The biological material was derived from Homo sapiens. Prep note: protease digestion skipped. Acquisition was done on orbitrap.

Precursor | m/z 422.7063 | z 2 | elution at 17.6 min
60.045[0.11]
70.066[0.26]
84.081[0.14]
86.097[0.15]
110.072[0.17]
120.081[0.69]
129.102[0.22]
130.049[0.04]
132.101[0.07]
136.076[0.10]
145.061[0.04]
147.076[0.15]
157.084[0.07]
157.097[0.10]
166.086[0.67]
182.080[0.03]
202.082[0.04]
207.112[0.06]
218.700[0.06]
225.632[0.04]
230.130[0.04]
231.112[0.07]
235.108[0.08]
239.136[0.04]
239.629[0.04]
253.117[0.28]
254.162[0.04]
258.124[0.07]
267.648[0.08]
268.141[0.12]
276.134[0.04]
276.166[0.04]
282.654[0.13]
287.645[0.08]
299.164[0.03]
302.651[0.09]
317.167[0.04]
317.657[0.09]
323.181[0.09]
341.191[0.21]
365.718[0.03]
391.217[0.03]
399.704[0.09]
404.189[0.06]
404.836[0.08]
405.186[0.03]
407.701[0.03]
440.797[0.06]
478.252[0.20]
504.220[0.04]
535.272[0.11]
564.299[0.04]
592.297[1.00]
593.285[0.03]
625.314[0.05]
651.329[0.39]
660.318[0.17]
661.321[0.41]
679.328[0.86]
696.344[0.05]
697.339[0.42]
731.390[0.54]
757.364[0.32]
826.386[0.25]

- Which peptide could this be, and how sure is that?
  SPRHGGSF
Certainty: very strong, 99%

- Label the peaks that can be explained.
  y1 166.086; y2 253.117; y5 504.220; y6 660.318; y7 757.364; b3 341.191; b4 478.252; b4 2+ 239.629; b5 535.272; b5 2+ 268.141; b6 592.297; b7 679.328; y2-H2O 235.108; b3-H2O 323.181; b4-NH3 2+ 231.112; b6-H2O 2+ 287.645; b7-H2O 661.321; a1 60.045; a2 157.097; a6 564.299; a7 651.329; int. GS 145.061; int. GGS 202.082; int. PR 254.162; int. PRH 391.217; immonium P 70.066; immonium H 110.072; immonium F 120.081

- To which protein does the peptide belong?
  M-phase-specific PLK1-interacting protein (MPLKIP, Q8TAP9), residues 66 to 73.